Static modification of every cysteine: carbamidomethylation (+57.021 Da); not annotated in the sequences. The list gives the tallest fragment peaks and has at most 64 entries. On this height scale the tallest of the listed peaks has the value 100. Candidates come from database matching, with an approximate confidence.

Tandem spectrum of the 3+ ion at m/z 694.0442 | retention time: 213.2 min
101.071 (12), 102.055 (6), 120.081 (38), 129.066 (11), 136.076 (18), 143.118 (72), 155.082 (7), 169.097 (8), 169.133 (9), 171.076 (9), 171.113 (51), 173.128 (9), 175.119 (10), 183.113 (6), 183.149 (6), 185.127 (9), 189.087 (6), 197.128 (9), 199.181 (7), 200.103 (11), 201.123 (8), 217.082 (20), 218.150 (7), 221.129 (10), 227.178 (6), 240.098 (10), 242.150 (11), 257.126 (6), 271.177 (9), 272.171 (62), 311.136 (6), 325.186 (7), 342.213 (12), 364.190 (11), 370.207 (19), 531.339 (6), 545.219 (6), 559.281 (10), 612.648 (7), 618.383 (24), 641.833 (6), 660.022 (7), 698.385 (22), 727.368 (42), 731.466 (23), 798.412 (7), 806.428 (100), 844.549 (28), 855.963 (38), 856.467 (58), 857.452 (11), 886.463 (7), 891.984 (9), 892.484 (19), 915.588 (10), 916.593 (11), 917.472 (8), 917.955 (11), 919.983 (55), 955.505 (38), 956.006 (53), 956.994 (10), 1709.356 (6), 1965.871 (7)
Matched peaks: 175.119 -> y1 +R, 272.171 -> y2 +P, 559.281 -> y5 +SAE, 727.368 -> y7 +PA, 364.190 -> y7^2+, 698.385 -> y13^2+, 806.428 -> y15^2+ +SE, 855.963 -> y16^2+ +V, 919.983 -> y18^2+ +GA, 955.505 -> y19^2+ +A, 171.113 -> b2 +GL, 242.150 -> b3 +A, 370.207 -> b5 +GA, 143.118 -> a2, 342.213 -> a5, 129.066 -> int(AG), 169.097 -> int(PA), 185.127 -> int(LA), 189.087 -> int(SE-28), 200.103 -> int(AQ), 217.082 -> int(SE), 101.071 -> Imm-Q, 102.055 -> Imm-E, 856.467 -> y16^2+ 13C, 956.006 -> y19^2+ 13C
Proposed peptide: GLAGAVSELLRSAQPASAEPR (90%)
Mods: none | Precursor error: +1.7 ppm | Share of listed intensity explained: 65% | Observed mass: 2079.111 Da

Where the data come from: Sample source (organism): Homo sapiens. Recorded for this sample: material: formalin-fixed paraffin-embedded tumor tissue; clinical group: diffuse large B-cell lymphoma; mixed: patient tumor and super-SILAC cell line standard; extract: tryptic peptides, strong anion exchange fractionation. The proteins were cleaved with trypsin. MS/MS fragmentation: HCD.